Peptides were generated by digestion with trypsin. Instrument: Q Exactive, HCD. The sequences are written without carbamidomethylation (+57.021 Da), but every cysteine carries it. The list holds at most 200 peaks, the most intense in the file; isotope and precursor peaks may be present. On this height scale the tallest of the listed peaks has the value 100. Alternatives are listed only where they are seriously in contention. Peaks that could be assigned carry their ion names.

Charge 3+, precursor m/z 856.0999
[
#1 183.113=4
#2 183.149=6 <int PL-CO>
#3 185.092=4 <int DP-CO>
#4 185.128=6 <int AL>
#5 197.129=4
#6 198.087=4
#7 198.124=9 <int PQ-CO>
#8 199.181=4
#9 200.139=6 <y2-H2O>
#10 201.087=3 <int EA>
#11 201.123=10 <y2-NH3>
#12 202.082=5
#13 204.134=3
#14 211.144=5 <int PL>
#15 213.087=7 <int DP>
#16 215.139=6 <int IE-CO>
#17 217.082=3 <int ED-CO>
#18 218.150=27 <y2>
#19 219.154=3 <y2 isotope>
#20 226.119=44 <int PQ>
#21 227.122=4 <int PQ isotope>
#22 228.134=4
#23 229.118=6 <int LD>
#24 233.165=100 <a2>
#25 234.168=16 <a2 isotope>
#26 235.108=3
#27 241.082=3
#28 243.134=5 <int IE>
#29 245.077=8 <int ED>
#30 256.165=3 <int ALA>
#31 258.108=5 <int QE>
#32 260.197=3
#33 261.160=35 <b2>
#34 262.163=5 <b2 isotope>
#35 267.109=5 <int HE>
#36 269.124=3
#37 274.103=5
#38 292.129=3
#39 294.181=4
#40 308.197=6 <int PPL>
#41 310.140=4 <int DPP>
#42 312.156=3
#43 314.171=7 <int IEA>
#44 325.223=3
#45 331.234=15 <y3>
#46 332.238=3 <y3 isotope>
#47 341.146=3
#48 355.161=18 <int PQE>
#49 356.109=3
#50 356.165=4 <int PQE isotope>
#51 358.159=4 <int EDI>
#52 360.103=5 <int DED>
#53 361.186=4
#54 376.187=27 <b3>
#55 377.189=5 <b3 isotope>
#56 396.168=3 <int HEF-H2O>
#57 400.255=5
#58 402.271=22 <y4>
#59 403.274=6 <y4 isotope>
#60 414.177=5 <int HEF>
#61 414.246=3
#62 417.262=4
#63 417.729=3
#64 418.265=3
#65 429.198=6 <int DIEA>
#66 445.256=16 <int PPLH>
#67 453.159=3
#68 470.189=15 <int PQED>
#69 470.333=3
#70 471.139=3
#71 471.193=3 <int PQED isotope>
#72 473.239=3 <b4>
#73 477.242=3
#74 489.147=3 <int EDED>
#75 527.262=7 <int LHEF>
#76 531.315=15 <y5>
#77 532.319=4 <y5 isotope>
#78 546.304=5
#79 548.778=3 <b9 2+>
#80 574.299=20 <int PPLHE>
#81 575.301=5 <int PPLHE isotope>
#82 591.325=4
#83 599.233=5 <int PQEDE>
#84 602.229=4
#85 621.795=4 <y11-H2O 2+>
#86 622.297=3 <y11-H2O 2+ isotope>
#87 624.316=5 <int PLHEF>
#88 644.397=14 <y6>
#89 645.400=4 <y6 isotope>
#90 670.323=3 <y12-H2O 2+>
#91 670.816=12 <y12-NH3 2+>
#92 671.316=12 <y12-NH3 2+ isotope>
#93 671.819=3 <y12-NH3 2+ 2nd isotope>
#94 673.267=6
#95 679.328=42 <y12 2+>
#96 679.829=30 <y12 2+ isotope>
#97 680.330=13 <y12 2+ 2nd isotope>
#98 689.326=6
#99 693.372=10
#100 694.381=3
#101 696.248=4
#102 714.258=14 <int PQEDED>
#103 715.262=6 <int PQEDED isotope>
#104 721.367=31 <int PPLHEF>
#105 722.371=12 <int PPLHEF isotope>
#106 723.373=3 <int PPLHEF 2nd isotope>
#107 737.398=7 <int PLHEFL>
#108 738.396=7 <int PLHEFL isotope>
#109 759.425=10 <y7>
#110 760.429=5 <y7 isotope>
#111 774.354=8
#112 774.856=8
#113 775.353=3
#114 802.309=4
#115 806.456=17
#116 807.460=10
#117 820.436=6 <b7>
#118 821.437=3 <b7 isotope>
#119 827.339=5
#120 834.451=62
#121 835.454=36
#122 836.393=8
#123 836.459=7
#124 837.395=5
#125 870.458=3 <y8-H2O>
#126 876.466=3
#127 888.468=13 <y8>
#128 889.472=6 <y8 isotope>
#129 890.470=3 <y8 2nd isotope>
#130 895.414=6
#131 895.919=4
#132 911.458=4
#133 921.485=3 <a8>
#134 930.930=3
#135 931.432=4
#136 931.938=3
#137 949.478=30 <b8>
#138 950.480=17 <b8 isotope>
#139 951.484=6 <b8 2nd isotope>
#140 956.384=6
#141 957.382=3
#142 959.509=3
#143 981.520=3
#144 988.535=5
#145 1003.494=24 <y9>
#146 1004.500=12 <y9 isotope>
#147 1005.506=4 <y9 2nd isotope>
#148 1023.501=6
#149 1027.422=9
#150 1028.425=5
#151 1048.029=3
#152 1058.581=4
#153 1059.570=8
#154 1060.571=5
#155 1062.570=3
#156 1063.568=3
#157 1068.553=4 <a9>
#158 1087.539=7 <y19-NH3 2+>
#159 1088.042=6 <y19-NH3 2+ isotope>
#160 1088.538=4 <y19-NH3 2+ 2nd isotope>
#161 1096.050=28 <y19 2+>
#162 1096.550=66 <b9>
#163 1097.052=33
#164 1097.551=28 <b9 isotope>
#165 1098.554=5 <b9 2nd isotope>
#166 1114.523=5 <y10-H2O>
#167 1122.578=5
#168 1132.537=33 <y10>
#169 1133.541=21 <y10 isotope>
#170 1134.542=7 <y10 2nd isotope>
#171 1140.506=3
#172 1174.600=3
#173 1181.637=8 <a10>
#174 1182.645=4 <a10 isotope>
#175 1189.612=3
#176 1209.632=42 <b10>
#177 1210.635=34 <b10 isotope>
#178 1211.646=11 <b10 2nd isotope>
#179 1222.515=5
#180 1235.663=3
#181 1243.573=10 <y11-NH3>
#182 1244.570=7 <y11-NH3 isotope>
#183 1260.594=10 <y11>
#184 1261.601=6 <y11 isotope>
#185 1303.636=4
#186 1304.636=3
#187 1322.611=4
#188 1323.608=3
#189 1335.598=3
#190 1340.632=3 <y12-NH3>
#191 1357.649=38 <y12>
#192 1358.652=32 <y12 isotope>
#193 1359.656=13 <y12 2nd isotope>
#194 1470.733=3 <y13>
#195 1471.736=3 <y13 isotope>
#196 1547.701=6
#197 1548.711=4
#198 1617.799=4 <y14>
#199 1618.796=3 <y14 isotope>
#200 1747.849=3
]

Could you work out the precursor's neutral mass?
The calculation (m/z − 1.00728) × 3 returns 2565.278 Da.

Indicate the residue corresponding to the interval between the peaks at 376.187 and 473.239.
A residue mass of 97.053, that of proline (P), matches the observed gap of 97.052.

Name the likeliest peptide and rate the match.
1) FLDPPLHEFLPQEDEDIEALAK - almost certain

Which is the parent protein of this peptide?
Pyruvate, phosphate dikinase (Cthe_1308, A3DF11, Acetivibrio thermocellus), residues 619 to 640.